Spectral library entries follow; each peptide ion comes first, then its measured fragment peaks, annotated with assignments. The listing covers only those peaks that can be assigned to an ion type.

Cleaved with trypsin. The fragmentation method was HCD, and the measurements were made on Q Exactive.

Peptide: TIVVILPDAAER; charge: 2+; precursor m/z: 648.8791
"171.149","14" internal VV-CO
"175.119","17" y1
"185.165","6" internal IV-CO
"187.144","100" a2
"199.144","18" internal VV
"213.087","3" internal PD
"213.160","8" internal IV
"215.139","75" b2
"284.124","4" internal PDA
"296.195","7" b3-H2O
"312.228","11" internal IVV
"314.207","47" b3
"329.662","3" y6²⁺
"355.161","3" internal PDAA
"385.282","4" a4
"395.263","6" b4-H2O
"413.275","19" b4
"446.235","39" y4
"508.349","4" b5-H2O
"526.361","4" b5
"561.262","4" y5
"641.289","7" y6-NH3
"658.315","63" y6
"771.398","30" y7
"884.482","49" y8
"983.551","34" y9
"1082.617","30" y10
Reliability: 0.99

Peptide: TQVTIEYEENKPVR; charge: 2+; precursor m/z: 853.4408
"136.076","15" Imm-Y
"175.119","58" y1
"201.122","16" internal VT
"230.114","100" b2
"329.182","13" b3
"371.240","19" y3
"412.217","14" b4-H2O
"430.228","15" b4
"1034.532","30" y8
"1145.553","13" y9-H2O
"1163.565","32" y9
"1377.702","20" y11
Reliability: 0.99

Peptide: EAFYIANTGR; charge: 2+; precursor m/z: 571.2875
"120.081","94" Imm-F
"136.076","100" Imm-Y
"157.134","17" internal IA-CO
"158.092","13" y1-NH3
"173.092","27" a2
"175.119","40" y1
"183.077","12" b2-H2O
"185.129","8" internal IA
"201.087","31" b2
"232.141","9" y2
"348.156","10" b3
"447.232","13" y4
"518.269","63" y5
"631.353","60" y6
"794.418","28" y7
"941.483","11" y8
Reliability: 0.99